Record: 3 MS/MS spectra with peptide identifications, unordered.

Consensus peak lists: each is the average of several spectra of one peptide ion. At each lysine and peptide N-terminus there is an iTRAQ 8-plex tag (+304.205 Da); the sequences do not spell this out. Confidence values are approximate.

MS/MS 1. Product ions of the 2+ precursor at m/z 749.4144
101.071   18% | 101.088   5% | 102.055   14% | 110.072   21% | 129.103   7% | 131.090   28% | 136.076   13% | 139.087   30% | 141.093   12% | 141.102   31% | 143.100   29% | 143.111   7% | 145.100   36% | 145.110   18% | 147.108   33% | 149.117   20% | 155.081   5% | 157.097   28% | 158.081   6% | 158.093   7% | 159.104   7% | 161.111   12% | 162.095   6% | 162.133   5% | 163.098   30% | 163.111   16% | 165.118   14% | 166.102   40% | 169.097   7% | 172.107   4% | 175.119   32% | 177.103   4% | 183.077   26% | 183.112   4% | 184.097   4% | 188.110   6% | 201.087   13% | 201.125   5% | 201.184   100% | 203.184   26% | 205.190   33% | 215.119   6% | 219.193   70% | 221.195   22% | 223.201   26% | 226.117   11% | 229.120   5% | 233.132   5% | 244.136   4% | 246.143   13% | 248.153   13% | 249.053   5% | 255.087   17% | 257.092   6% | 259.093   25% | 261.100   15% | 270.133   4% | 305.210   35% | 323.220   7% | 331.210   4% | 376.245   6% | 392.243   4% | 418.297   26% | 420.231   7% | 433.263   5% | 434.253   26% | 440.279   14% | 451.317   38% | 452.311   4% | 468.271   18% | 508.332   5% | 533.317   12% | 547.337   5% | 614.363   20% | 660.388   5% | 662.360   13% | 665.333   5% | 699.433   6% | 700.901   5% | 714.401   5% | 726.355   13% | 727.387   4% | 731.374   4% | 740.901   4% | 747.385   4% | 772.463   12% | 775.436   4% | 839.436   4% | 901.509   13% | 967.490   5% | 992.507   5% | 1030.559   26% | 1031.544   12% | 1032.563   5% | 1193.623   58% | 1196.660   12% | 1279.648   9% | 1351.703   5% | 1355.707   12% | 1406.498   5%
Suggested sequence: YEELQVTVGR [90%]
Labelled peaks:
175.119 y1+
331.210 y3+
772.463 y7+
901.509 y8+
1030.559 y9+
468.271 b1+
726.355 b3+
839.436 b4+
967.490 b5+
158.093 y1-NH3+
215.119 y2-NH3+
440.279 a1+
740.901 parent-NH3++
101.071 Imm-Q
102.055 Imm-E
136.076 Imm-Y
305.210 cleaved tag

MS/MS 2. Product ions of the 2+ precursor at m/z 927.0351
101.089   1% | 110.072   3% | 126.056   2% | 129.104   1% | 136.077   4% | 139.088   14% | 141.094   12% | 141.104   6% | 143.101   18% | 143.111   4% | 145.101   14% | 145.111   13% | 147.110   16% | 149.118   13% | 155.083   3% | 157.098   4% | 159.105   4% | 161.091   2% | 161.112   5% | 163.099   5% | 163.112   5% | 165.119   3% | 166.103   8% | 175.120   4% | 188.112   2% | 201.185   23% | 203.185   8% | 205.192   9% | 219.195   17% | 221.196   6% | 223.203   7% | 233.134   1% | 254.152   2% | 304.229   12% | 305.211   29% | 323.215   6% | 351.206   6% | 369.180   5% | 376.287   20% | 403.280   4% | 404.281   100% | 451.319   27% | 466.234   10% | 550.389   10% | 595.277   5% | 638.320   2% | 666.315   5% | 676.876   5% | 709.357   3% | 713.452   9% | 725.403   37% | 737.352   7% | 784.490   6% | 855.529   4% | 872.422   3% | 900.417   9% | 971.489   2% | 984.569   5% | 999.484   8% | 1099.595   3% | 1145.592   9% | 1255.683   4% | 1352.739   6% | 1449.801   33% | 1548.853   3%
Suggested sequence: VPPGVDEAAYVK [99%]
Labelled peaks:
451.319 y1+
550.389 y2+
713.452 y3+
784.490 y4+
855.529 y5+
984.569 y6+
1099.595 y7+
1255.683 y9+
1352.739 y10+
676.876 y10++
1449.801 y11+
725.403 y11++
404.281 b1+
376.287 a1+
129.104 int GV-CO
155.083 int PG
157.098 int GV
254.152 int PGV
351.206 int PPGV
369.180 int PGVD
466.234 int PPGVD
595.277 int PPGVDE
136.077 Imm-Y
305.211 cleaved tag

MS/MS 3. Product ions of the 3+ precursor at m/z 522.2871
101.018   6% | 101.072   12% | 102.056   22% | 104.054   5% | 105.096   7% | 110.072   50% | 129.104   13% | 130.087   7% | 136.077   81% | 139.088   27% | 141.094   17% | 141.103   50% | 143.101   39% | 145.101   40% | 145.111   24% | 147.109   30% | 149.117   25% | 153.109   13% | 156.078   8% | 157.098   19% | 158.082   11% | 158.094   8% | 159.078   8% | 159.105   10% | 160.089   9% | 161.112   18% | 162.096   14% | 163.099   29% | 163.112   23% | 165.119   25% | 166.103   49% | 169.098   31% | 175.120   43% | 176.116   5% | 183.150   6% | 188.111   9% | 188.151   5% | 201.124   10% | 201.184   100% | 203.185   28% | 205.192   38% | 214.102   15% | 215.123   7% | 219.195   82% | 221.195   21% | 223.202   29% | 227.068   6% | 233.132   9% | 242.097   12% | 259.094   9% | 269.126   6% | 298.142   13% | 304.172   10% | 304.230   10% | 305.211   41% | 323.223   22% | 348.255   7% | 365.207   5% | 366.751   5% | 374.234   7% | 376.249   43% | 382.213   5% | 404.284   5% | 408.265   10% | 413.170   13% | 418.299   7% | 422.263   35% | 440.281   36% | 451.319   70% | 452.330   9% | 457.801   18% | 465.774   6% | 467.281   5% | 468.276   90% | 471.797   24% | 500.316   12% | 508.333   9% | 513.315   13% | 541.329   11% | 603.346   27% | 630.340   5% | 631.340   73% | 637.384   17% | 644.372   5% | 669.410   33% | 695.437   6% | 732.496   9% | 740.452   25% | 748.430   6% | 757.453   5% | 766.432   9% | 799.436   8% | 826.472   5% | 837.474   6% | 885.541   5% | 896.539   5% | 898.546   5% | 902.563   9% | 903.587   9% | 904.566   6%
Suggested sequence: YYPAEDAK [99%]
Labelled peaks:
451.319 y1+
637.384 y3+
766.432 y4+
837.474 y5+
468.276 b1+
631.340 b2+
799.436 b4+
748.430 y4-H2O+
440.281 a1+
603.346 a2+
298.142 int PAE
413.170 int PAED
102.056 Imm-E
136.077 Imm-Y
305.211 cleaved tag
452.330 y1+ isotope

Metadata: Biological source: Escherichia coli. Peptides were fragmented with HCD.